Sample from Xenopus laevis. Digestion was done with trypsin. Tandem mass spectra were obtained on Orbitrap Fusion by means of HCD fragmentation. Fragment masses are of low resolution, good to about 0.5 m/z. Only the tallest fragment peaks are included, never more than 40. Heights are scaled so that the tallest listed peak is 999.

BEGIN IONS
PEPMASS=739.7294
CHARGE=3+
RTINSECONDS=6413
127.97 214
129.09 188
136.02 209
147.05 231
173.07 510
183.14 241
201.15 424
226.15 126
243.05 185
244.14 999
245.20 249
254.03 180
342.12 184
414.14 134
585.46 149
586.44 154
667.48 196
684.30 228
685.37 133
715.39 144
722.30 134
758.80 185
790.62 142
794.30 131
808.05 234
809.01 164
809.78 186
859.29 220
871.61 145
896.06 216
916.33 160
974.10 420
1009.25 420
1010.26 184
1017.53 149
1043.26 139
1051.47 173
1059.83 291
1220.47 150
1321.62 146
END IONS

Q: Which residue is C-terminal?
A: K (lysine).

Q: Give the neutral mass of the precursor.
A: 2216.166 Da, where the mass equals 3 times (m/z − 1.00728).

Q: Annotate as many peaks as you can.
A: 147.05 = y1; 173.07 = a2; 183.14 = b2-H2O; 201.15 = b2; 226.15 = y2-H2O; 244.14 = y2; 585.46 = y5; 684.30 = y6 or b7-NH3; 808.05 = b15-H2O^2; 859.29 = y15^2; 916.33 = y16^2; 1009.25 = y18^2; 1059.83 = y19^2

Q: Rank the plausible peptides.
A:
- VTADNTVGRFLMDLVNQVPK, confident, 99%

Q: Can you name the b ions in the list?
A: b2.

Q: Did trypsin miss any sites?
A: n = 1; after R9.